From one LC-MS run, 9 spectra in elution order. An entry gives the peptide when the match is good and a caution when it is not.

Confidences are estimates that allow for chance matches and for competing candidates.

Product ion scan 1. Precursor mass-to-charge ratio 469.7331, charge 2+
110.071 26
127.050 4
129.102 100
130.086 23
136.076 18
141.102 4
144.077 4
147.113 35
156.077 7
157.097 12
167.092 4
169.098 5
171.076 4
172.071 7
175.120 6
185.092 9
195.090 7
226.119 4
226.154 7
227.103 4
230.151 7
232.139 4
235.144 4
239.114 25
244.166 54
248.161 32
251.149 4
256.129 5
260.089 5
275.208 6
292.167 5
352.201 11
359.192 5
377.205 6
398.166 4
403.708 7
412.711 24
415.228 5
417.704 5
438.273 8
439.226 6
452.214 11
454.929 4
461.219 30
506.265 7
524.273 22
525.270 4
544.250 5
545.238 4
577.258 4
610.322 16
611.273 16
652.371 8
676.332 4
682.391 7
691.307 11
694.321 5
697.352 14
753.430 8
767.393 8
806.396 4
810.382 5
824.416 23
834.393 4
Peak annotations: y1 at 147.113, y2 at 248.161, y3 at 377.205, y4 at 524.273, y5 at 652.371, y6 at 767.393, y7 at 824.416, y7^2+ at 412.711, b2 at 172.071, b6 at 691.307, y1-18 at 129.102, y1-17 at 130.086, y2-18 at 230.151, y3-18 at 359.192, y4-18 at 506.265, y7-18 at 806.396, y7-18^2+ at 403.708, b4-17 at 398.166, b5-18 at 544.250, b5-17 at 545.238, a2 at 144.077, prec-17^2+ at 461.219
Peptide candidates: {"NGDKFETK": 0.99}
Source protein: Cellular retinol-binding protein type II (rbp2a, Q8UVG6)

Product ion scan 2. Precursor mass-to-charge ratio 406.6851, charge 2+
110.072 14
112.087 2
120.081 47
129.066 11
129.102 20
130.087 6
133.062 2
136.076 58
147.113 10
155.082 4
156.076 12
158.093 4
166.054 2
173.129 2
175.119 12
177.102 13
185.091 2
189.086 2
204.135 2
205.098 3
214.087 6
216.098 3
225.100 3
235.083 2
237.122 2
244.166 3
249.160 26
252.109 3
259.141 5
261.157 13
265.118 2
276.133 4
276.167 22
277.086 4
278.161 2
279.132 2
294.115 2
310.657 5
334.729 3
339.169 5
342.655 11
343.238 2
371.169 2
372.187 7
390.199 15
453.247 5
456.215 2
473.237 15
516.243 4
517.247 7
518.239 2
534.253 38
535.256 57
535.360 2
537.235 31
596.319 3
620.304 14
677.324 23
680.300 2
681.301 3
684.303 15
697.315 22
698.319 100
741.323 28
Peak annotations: y1 at 147.113, y2 at 204.135, y3 at 261.157, y4 at 390.199, y5 at 537.235, y6 at 684.303, y6^2+ at 342.655, y7 at 741.323, y7^2+ at 371.169, b2 at 129.066, b3 at 276.133, y1-18 at 129.102, y1-17 at 130.087, y4-18 at 372.187, y5-64 at 473.237, y6-64 at 620.304, y6-64^2+ at 310.657, y7-64 at 677.324, y7-64^2+ at 339.169, imm(F) at 120.081
Peptide candidates: {"AGFM(ox)EGGK": 0.99}

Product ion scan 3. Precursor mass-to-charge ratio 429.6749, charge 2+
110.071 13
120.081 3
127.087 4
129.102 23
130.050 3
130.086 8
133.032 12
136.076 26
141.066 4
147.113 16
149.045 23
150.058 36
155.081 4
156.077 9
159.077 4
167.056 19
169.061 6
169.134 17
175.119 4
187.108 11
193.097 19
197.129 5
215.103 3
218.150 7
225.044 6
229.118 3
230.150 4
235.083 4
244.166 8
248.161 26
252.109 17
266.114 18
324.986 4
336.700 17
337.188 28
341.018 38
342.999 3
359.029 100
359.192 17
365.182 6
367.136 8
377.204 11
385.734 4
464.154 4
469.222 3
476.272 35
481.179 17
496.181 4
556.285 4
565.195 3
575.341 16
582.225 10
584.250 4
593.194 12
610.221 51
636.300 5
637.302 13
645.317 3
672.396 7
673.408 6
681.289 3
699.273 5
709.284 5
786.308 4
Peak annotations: y1 at 150.058, b2 at 252.109, b3 at 367.136, b4 at 481.179, b5 at 610.221, b6 at 709.284, b2-17 at 235.083, b4-17 at 464.154, b5-17 at 593.194, a5 at 582.225, int(HDNE) at 496.181, imm(H) at 110.071
Peptide candidates: {"NHDNEVM": 0.95}

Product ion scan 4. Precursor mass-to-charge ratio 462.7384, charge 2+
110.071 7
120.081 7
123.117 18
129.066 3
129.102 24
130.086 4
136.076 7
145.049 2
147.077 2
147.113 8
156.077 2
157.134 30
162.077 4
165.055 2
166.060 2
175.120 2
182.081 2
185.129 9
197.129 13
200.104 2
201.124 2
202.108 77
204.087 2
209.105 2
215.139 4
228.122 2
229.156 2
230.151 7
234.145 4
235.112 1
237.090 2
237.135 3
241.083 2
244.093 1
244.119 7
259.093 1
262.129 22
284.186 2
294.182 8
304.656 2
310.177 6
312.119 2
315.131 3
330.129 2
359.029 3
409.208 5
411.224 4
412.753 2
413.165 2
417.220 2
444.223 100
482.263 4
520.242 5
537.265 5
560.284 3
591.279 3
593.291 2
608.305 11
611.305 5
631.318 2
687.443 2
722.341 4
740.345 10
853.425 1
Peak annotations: y1 at 182.081, y2 at 310.177, y3 at 411.224, y4 at 482.263, y5 at 611.305, y6 at 740.345, y7 at 853.425, b2 at 185.129, y5-18 at 593.291, y6-18 at 722.341, a2 at 157.134, imm(Y) at 136.076
Peptide candidates: {"ALEEATKY": 0.98}
Source protein: Medium-chain specific acyl-CoA dehydrogenase, mitochondrial (acadm, A2CG95)

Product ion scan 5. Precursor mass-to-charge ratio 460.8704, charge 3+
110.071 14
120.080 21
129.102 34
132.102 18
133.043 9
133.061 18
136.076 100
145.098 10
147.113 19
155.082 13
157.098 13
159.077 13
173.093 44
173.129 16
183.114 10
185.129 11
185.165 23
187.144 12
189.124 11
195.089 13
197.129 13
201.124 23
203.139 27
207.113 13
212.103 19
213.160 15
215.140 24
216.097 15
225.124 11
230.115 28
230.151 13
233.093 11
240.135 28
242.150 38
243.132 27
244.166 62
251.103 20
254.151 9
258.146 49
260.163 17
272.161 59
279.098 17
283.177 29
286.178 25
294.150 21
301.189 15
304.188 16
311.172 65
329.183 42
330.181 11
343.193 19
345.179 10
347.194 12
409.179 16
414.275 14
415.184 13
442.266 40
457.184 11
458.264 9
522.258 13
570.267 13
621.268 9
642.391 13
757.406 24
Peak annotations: y1 at 147.113, y2 at 294.150, y3 at 409.179, y4 at 522.258, b5 at 570.267, y1-18 at 129.102, y2-64 at 230.151, y3-64 at 345.179, y4-64 at 458.264, imm(H) at 110.071, imm(F) at 120.080, imm(C(cam)) at 133.043
Peptide candidates: {"IGHFDC(cam)EIDM(ox)K": 0.75}

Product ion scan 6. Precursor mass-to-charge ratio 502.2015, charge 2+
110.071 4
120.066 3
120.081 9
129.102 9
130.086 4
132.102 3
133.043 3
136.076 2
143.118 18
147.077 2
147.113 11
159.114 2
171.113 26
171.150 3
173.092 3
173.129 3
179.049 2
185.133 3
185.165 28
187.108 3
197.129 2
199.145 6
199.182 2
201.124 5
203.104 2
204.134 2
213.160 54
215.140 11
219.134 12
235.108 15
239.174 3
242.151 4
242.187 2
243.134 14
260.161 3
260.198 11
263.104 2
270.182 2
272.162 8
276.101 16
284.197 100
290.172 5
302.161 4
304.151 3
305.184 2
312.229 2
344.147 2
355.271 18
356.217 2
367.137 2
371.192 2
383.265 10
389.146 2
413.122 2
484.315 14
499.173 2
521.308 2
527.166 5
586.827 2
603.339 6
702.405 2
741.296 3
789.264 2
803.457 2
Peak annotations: none made
Peptide candidates: not identified

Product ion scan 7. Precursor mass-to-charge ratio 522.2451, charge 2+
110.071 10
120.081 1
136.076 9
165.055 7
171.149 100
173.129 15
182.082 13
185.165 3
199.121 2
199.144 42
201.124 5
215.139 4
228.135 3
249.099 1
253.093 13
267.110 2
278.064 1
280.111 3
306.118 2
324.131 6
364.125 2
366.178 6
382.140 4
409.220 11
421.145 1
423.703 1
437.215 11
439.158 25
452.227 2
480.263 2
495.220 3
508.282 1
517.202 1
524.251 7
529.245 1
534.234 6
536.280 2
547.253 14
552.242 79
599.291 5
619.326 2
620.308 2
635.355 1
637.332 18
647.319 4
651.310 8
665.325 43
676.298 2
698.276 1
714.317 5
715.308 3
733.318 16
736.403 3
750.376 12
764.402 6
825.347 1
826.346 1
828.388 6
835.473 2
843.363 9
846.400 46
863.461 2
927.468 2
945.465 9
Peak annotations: y3 at 452.227, y4 at 599.291, y5 at 714.317, y6 at 843.363, b2 at 201.124, y6-18 at 825.347, y6-17 at 826.346, a2 at 173.129, imm(F) at 120.081, imm(Y) at 136.076
Peptide candidates: {"SLEDFYNR": 0.65}

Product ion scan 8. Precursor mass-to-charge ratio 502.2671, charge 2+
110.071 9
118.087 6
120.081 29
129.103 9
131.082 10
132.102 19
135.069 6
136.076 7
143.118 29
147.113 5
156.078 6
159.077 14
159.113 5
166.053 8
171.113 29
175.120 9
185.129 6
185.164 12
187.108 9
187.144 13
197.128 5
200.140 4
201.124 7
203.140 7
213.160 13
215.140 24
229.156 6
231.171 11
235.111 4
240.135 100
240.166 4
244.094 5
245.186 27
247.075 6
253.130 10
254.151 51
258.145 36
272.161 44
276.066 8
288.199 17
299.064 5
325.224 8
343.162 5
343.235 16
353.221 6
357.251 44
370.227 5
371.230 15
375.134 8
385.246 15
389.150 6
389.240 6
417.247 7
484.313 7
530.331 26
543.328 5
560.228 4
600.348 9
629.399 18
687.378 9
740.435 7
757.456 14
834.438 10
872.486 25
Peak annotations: y1 at 175.120, y3 at 417.247, y4 at 530.331, y5 at 629.399, y6 at 757.456, y7 at 872.486, b2 at 247.075, b3 at 375.134, y6-17 at 740.435, y6-18^2+ at 370.227
Peptide candidates: {"MDQVLELR": 0.80, "DMQVELLR": 0.20}
Different peptides fit this precursor.

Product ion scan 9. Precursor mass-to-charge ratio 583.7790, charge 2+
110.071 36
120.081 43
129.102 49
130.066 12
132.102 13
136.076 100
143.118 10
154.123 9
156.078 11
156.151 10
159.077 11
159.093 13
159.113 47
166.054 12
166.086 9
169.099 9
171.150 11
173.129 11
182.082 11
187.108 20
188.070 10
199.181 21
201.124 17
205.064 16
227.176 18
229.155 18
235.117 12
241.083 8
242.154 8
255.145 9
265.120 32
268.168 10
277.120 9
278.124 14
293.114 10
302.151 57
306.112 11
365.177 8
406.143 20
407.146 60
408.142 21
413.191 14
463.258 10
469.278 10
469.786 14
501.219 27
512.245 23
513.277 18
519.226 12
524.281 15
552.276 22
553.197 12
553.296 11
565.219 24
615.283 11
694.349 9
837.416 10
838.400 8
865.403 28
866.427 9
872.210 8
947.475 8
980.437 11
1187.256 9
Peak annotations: none made
Peptide candidates: no confident match

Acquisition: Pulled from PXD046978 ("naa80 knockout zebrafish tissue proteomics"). Sample species: Danio rerio. Experimental condition: material: gut; genotype: wild type. Enzyme: trypsin. Spectra were recorded on Orbitrap Exploris 480 using HCD fragmentation.